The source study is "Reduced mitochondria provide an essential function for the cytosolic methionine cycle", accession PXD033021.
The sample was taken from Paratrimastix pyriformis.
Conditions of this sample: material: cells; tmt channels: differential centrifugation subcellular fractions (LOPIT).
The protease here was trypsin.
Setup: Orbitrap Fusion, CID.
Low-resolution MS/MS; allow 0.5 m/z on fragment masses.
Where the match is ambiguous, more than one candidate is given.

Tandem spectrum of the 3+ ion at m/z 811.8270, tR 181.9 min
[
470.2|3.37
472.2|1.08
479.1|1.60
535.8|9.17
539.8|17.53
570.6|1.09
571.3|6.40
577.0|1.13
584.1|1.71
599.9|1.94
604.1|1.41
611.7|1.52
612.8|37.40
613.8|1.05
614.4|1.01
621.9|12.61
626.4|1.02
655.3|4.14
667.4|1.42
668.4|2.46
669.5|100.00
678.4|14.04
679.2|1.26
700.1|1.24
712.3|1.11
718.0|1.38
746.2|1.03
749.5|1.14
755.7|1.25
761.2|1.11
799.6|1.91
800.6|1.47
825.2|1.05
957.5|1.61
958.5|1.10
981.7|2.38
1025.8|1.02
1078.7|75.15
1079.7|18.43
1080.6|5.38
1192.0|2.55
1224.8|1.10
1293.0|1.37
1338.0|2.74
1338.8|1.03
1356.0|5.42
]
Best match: [TMT6plex]-ILQQSSALATLPPAILDIIAR
Conf.: almost certain
Mods: a TMT 6/10/11-plex tag on the N-terminus
Chemical formula: C108[13C]4H194N27[15N]O31
Mass error: +0.9 ppm
Share of listed intensity explained: 83%
Bonds covered: 3 of 20
Protein match: Nucleolar 27S pre-rRNA processing Urb2/Npa2 C-terminal domain-containing protein (PAPYR_2978, A0ABQ8USQ2)
Position in protein: 65-85
Precursor neutral mass: 2432.459 Da
Order not fixed by the main ion series: I1-L8, A9-T10, P12-R21
Interpreted peaks: 1078.7 is y10, 539.8 is y10++, 1192.0 is y11, 535.8 is b8++, 621.9 is b10++, 1356.0 is b11, 678.4 is b11++, 612.8 is b10-H2O++, 1338.0 is b11-H2O, 669.5 is b11-H2O++, 1079.7 is y10 13C